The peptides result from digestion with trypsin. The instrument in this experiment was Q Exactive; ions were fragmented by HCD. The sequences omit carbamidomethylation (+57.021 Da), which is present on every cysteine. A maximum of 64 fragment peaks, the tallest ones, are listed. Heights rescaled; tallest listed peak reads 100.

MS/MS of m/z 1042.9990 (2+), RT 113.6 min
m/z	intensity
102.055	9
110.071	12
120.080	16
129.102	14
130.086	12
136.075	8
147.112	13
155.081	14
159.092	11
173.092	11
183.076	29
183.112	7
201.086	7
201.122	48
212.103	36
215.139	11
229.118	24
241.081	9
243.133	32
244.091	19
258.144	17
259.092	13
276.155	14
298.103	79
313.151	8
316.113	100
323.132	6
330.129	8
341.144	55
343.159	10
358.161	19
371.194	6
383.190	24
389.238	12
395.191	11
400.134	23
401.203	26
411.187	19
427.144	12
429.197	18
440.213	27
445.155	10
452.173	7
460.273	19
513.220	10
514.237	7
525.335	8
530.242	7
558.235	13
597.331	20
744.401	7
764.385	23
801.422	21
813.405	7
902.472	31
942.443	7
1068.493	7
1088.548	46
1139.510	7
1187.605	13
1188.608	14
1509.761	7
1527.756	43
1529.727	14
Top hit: EADLEPNEVWTGFHAIEK - confident
PTMs: none | Monoisotopic mass: 2083.9851 Da | Bonds covered: 14 of 17 | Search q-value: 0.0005
Peak annotations: 316.113 = b3; 298.103 = b3-H2O; 341.144 = int EPN; 201.122 = int DL-CO; 1088.548 = y9; 1527.756 = y13; 212.103 = int PN; 243.133 = int LE; 902.472 = y8; 183.076 = b2-H2O; 440.213 = int PNEV; 401.203 = a4; 229.118 = int DL; 764.385 = y13++; 801.422 = y7; 597.331 = y5; 358.161 = int DLE; 244.091 = int NE; 460.273 = y4; 411.187 = b4-H2O; 429.197 = b4; 258.144 = y2-H2O; 120.080 = F immonium; 129.102 = y1-H2O; 276.155 = y2; 1188.608 = y10 isotope; 558.235 = b5; 1187.605 = y10; 147.112 = y1; 389.238 = y3; 110.071 = H immonium; 130.086 = y1-NH3; 159.092 = W immonium; 215.139 = int LE-CO; 173.092 = a2; 343.159 = int NEV; 102.055 = a1; 530.242 = a5; 744.401 = y6; 201.086 = b2; 323.132 = int EPN-H2O